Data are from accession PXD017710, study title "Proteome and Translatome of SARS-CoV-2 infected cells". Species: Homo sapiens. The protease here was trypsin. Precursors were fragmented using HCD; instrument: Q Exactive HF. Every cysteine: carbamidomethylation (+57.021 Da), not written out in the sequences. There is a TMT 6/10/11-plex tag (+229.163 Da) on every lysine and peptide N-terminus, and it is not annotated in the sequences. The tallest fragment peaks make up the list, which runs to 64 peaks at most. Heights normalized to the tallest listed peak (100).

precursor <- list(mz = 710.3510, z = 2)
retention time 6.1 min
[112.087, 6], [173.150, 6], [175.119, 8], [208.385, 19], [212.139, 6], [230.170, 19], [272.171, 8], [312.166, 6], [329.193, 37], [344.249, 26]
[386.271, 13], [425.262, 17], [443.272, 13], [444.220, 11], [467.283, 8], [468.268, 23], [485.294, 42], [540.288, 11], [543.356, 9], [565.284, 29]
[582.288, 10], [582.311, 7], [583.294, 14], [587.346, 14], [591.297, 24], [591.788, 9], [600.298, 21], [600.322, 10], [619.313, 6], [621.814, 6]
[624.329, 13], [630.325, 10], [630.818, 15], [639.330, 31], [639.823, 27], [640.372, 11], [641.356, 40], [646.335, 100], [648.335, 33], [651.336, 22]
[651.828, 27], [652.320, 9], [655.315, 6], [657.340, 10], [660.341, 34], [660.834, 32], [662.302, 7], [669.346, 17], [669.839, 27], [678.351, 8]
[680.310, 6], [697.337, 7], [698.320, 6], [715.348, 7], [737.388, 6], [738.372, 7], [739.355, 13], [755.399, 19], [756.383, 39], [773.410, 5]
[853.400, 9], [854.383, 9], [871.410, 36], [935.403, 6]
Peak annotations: 175.12 [y1 +R] | 272.17 [y2 +P] | 329.19 [y3 +G] | 485.29 [y4 +R] | 600.32 [y5 +D] | 715.35 [y6 +D] | 386.27 [b1 +R] | 935.40 [b6] | 312.17 [y3-NH3] | 467.28 [y4-H2O] | 468.27 [y4-NH3] | 582.31 [y5-H2O] | 583.29 [y5-NH3] | 697.34 [y6-H2O] | 698.32 [y6-NH3] | 641.36 [b4-CH4SO] | 756.38 [b5-CH4SO] | 871.41 [b6-CH4SO] | 678.35 [p-CH4SO²⁺] | 112.09 [immonium R-NH3] | 230.17 [tag ion]
Ranked matches: {"RGM[Oxidation]DDDRGPR": "99%"}
Precursor mass error: -0.9 ppm
Explained intensity: 32%
Cleavages seen: 7 of 9
Species: Homo sapiens